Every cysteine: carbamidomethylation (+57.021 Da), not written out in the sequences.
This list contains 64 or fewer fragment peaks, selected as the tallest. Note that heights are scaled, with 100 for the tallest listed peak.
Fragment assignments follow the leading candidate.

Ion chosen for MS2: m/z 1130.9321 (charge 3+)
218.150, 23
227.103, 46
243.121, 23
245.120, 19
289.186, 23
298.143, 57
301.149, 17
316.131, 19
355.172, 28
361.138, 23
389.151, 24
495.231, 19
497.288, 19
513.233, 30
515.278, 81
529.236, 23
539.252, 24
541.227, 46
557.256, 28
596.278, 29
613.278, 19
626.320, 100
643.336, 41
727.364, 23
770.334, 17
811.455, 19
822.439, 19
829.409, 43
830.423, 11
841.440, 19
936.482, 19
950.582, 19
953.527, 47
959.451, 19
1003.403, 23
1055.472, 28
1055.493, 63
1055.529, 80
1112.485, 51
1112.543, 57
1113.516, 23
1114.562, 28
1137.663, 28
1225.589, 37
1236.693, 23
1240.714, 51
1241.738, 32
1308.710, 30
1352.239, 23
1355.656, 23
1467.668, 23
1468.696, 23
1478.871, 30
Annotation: 218.150 -> y(2); 289.186 -> y(3); 515.278 -> y(5); 643.336 -> y(6); 829.409 -> y(8); 1055.493 -> y(10); 1112.543 -> y(11); 1225.589 -> y(12); 1352.239 -> y(26)^2; 361.138 -> b(4); 1240.714 -> b(12); 626.320 -> y(6)-NH3; 557.256 -> b(6)-H2O; 727.364 -> b(8)-H2O; 953.527 -> b(10)-H2O; 1308.710 -> b(26)-NH3^2; 227.103 -> internal PE; 541.227 -> internal PEADQ
Likeliest peptide: DSGTLTLGLLLRPEGLTSVLELGPEADQPEAAK
Estimated confidence: fairly confident, 90%
Mods: none
Elemental formula: C148H248N38O52
Calculated mass: 3389.7930 Da
Share of listed intensity explained: 46%
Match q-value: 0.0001
Protein: Nucleolar protein 6 (NOL6, Q9H6R4)
Location: 546-578
Protein's organism: Homo sapiens
Residues the ladder does not order: D1-T4, L5-L7, G8-R12, P13-E21, P24-E25, A26-D27, P29-E30, A32-K33

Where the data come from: In terms of species, the sample is from Homo sapiens. Recorded for this sample: strain: induced pluripotent stem cell line 606A1, passage 46; material: cell lysate. Cleaved with trypsin. The instrument in this experiment was TripleTOF 5600.